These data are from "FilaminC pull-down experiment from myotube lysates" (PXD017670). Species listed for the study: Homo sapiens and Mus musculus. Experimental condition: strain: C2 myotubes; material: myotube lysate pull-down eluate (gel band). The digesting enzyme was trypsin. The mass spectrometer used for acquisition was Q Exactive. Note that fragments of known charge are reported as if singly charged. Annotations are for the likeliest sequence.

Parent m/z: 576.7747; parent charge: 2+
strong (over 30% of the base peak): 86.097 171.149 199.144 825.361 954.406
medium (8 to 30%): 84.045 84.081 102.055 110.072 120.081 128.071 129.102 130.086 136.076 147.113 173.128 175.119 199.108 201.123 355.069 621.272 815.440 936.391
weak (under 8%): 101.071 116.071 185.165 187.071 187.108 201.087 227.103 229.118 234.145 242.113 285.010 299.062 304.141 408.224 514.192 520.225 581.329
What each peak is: 147.113: y1 +K, 520.225: y4 +DEE, 621.272: y5 +T, 825.361: y7 +GF, 954.406: y8 +E, 199.144: b2 +VV, 129.102: y1-18, 130.086: y1-17, 936.391: y8-18, 171.149: a2, 187.071: internal EG, 201.123: internal VE-28, 229.118: internal VE, 84.045: immonium E-18, 84.081: immonium K-17, 102.055: immonium E, 120.081: immonium F
Likeliest peptide: VVEGFTDEEK (very strong, 99%)
Modifications: none | Chemical formula: C50H77N11O20 | Calculated mass: 1151.5346 Da | Share of listed intensity explained: 66% | Bonds covered: 5 of 9 | Measured neutral mass: 1151.535 Da | Order not shown by the fragments: G4-F5, D7-E9